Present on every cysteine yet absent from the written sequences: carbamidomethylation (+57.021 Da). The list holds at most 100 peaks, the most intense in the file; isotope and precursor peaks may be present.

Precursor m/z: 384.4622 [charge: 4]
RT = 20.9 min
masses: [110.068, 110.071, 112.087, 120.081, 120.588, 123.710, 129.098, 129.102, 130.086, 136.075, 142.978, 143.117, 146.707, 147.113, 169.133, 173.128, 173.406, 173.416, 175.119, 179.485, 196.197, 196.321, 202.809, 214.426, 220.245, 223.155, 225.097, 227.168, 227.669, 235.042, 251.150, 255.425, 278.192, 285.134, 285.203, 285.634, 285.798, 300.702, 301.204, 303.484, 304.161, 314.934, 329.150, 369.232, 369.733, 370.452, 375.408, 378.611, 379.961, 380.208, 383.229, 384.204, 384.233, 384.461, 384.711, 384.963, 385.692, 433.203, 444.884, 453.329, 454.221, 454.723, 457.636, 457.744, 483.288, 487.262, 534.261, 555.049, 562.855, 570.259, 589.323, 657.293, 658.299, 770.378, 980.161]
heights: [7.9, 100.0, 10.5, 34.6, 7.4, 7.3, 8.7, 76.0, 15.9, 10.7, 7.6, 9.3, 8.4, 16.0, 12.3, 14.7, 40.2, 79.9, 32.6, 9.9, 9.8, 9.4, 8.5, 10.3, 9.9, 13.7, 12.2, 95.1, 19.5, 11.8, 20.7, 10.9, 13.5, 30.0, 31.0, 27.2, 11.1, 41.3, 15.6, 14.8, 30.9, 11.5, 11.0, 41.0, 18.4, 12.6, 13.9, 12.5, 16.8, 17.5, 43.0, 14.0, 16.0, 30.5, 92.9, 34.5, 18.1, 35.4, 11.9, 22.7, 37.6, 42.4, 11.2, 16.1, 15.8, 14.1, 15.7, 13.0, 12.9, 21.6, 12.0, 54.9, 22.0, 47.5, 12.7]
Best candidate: RKPVFHLSHEER
Match probability: 0.99
PTMs: none | Chemical formula: C68H107N23O18 | Theoretical neutral mass: 1533.8164 Da | Precursor error: +2.1 ppm | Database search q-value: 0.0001 | Protein: Solute carrier family 53 member 1 (XPR1, Q9UBH6) | Residues: 111-122
Peak identities: immonium H = 110.071; y5+ = 657.293; y6+ = 770.378; y7++ isotope = 454.723; y7++ = 454.221; y3+ = 433.203; immonium F = 120.081; y1+ = 175.119; b2+ = 285.203; y2+ = 304.161; precursor++++ = 384.461; y5+ isotope = 658.299; y4+ = 570.259; precursor-NH3++++ = 380.208; precursor-H2O++++ = 379.961; b8++ = 483.288; internal VFH = 384.204; y5++ = 329.150; immonium R-NH3 = 112.087

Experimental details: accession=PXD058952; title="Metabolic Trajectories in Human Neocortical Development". Source organism: Homo sapiens. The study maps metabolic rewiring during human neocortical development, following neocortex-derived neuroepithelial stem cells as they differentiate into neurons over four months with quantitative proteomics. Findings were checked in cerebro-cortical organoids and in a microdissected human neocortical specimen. Digestion was done with trypsin. Note that the data were acquired on Orbitrap Fusion with HCD fragmentation.